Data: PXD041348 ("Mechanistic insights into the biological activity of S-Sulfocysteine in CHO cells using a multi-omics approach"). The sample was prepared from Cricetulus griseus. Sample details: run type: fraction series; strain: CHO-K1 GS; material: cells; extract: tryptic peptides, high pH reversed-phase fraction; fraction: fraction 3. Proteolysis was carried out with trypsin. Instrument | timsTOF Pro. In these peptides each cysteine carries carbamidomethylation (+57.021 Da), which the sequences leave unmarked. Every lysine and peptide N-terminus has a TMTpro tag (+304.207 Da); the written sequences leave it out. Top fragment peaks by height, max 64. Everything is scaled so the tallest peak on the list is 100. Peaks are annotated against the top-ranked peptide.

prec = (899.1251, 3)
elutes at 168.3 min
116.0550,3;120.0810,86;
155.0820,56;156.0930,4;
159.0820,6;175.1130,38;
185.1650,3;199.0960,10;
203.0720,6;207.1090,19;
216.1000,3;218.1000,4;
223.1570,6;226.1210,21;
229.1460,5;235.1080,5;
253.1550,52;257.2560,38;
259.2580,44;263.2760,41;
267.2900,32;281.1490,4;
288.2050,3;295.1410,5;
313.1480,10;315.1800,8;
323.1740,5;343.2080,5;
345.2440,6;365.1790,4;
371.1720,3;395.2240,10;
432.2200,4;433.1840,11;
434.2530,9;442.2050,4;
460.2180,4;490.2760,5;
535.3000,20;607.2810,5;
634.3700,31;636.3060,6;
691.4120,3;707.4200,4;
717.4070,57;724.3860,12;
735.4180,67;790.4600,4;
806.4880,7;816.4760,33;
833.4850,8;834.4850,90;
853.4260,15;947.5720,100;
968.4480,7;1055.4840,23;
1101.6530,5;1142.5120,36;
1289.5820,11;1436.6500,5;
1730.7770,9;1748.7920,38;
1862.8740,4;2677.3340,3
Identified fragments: 120.08: Imm-F, 155.08: int(PG), 235.11: int(SF), 288.21: y2, 295.14: int(FF), 313.15: int(PGAS), 434.25: b1, 460.22: int(PGASF), 490.28: y4, 535.30: b2, 634.37: b3, 707.42: a4, 717.41: b4-H2O, 724.39: y6, 735.42: b4, 806.49: a5, 816.48: b5-H2O, 834.49: b5, 853.43: y7, 947.57: b6, 968.45: y8, 1055.48: y9, 1101.65: b8, 1142.51: y10, 1289.58: y11, 1436.65: y12, 1730.78: y16-H2O, 1748.79: y16
Leading candidate: ETVTVLPGASFFSSDESFAMIR
Conf.: firm, 99%
Formula: C115[13C]7H188N26[15N]2O38S
Precursor mass error: -0.0 ppm
Share of listed intensity explained: 64%
Cleavages seen: 16 of 21
Order not fixed by the main ion series: P7-G8, A9-S10, S17-F18, A19-M20, I21-R22